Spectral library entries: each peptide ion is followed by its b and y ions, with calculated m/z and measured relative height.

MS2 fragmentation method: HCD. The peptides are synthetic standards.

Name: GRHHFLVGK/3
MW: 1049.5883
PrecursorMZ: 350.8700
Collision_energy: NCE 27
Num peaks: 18
147.113 37 y(1)
176.098 5 b(3)²⁺
204.134 55 y(2)
214.130 23 b(2)
244.627 45 b(4)²⁺
303.203 34 y(3)
318.162 100 b(5)²⁺
350.711 31 y(6)²⁺
351.189 87 b(3)
374.704 55 b(6)²⁺
416.287 33 y(4)
419.240 4 y(7)²⁺
424.238 16 b(7)²⁺
452.749 12 b(8)²⁺
488.248 78 b(4)
563.355 21 y(5)
635.316 16 b(5)
748.400 6 b(6)

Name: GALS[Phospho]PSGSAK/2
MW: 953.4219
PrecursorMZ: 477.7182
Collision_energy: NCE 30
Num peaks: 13
129.066 15 b(2)
147.113 13 y(1)
218.150 5 y(2)
242.150 6 b(3)
273.648 4 y(6)²⁺
305.182 3 y(3)
362.203 9 y(4)
409.148 2 b(4)
413.689 20 y(8)²⁺
449.235 15 y(5)
546.288 100 y(6)
713.287 38 y(7)
826.371 7 y(8)

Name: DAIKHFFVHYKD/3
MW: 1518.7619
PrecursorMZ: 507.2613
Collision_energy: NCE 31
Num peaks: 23
134.045 29 y(1)
187.071 82 b(2)
262.140 71 y(2)
281.635 30 y(4)²⁺
283.158 11 b(5)²⁺
300.155 68 b(3)
331.169 11 y(5)²⁺
356.692 15 b(6)²⁺
425.203 64 y(3)
430.227 20 b(7)²⁺
478.237 21 y(7)²⁺
546.767 100 y(8)²⁺
548.290 77 b(9)²⁺
562.262 83 y(4)
565.309 44 b(5)
629.822 15 b(10)²⁺
661.330 32 y(5)
702.875 17 y(11)²⁺
712.378 45 b(6)
808.399 39 y(6)
955.467 42 y(7)
958.515 17 b(8)
1092.526 27 y(8)

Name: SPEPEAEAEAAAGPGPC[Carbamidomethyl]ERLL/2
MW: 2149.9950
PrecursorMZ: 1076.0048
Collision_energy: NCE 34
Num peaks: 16
185.092 32 b(2)
314.135 30 b(3)
401.287 14 y(3)
540.230 17 b(5)
787.413 17 y(6)
941.487 43 y(8)
998.509 100 y(9)
1069.546 74 y(10)
1140.583 67 y(11)
1211.620 62 y(12)
1340.663 37 y(13)
1411.700 51 y(14)
1540.742 36 y(15)
1611.780 23 y(16)
1740.822 11 y(17)
1837.875 32 y(18)

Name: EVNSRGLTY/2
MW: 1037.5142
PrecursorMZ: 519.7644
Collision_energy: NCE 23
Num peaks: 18
182.081 100 y(1)
229.118 23 b(2)
283.129 93 y(2)
343.161 2 b(3)
378.704 2 b(7)²⁺
396.213 1 y(3)
405.709 9 y(7)²⁺
429.227 12 b(8)²⁺
453.234 2 y(4)
455.243 4 y(8)²⁺
586.294 4 b(5)
609.336 5 y(5)
643.316 2 b(6)
696.367 15 y(6)
756.400 36 b(7)
810.410 75 y(7)
857.448 30 b(8)
909.479 2 y(8)

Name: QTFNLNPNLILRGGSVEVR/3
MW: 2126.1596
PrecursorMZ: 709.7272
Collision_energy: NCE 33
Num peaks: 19
175.119 9 y(1)
202.119 6 y(3)²⁺
230.114 9 b(2)
274.187 35 y(2)
377.182 2 b(3)
430.241 1 y(8)²⁺
486.783 3 y(9)²⁺
491.225 2 b(4)
543.325 4 y(10)²⁺
599.867 3 y(11)²⁺
656.888 3 y(12)²⁺
703.373 6 y(7)
705.415 100 y(13)²⁺
762.436 63 y(14)²⁺
818.978 27 y(15)²⁺
859.474 2 y(8)
876.000 27 y(16)²⁺
949.534 43 y(17)²⁺
1000.058 6 y(18)²⁺

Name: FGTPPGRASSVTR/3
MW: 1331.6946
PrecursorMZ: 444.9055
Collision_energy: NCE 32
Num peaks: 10
175.119 9 y(1)
205.097 16 b(2)
306.145 3 b(3)
417.233 4 y(8)²⁺
465.759 100 y(9)²⁺
514.286 98 y(10)²⁺
549.299 3 y(5)
564.810 13 y(11)²⁺
593.320 38 y(12)²⁺
620.336 4 y(6)